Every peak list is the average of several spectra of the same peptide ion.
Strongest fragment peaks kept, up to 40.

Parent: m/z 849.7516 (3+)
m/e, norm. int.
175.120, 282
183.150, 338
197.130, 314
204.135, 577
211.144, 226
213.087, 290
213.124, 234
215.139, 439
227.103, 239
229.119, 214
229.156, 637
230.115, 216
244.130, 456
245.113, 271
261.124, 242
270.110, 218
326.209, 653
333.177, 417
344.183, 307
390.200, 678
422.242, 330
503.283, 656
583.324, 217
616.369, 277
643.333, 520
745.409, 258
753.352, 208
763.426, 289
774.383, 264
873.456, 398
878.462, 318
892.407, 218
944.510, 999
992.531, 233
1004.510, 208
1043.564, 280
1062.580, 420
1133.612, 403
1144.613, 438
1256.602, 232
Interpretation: SAFWNFSSFSLETVAQELLGEGK
Estimated confidence: 99%
Modifications: none; Formula: C117H171N27O37; Protein's organism: Escherichia coli; Order not fixed by the main ion series: S1-E12, G22-K23
Assigned peaks: 204.135 -> y_2; 333.177 -> y_3; 344.183 -> int(LET); 390.200 -> y_4; 503.283 -> y_5; 616.369 -> y_6; 745.409 -> y_7; 873.456 -> y_8; 944.510 -> y_9; 1043.564 -> y_10; 1144.613 -> y_11

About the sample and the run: The biological material was derived from Escherichia coli. The method of fragmentation was HCD.